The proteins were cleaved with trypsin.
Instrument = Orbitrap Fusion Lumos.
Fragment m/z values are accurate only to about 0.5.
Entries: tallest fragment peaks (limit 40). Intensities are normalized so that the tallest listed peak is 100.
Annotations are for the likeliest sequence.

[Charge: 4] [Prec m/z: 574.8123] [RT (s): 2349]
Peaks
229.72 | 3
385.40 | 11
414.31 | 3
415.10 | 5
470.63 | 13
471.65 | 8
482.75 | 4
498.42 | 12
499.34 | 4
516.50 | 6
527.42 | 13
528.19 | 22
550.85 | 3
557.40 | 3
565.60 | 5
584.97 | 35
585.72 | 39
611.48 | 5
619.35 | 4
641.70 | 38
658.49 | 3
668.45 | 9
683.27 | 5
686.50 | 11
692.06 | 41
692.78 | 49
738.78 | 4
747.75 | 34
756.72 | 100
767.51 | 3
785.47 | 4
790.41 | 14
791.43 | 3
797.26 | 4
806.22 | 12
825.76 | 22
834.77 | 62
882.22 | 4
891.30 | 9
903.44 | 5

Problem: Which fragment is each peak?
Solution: [(565.60, "y4"), (527.42, "y8^2+"), (584.97, "y9^2+"), (641.70, "y10^2+"), (692.06, "y11^2+"), (756.72, "y12^2+"), (806.22, "y13^2+"), (834.77, "y14^2+"), (891.30, "y15^2+"), (516.50, "b5"), (686.50, "b7"), (785.47, "b8"), (747.75, "y12-H2O^2+"), (797.26, "y13-H2O^2+"), (825.76, "y14-H2O^2+"), (882.22, "y15-H2O^2+"), (385.40, "b4-H2O"), (498.42, "b5-H2O"), (611.48, "b6-H2O"), (668.45, "b7-H2O"), (767.51, "b8-H2O"), (499.34, "b5-H2O iso1")]

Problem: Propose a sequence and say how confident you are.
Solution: ESADLLGVETLDLLYVHRPR, 0.99

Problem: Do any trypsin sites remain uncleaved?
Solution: No, none.

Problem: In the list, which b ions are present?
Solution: b5, b7 and b8.

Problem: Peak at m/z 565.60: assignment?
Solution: That's y4 at m/z 565.60, in other words the last 4 residues (HRPR), charge 1+.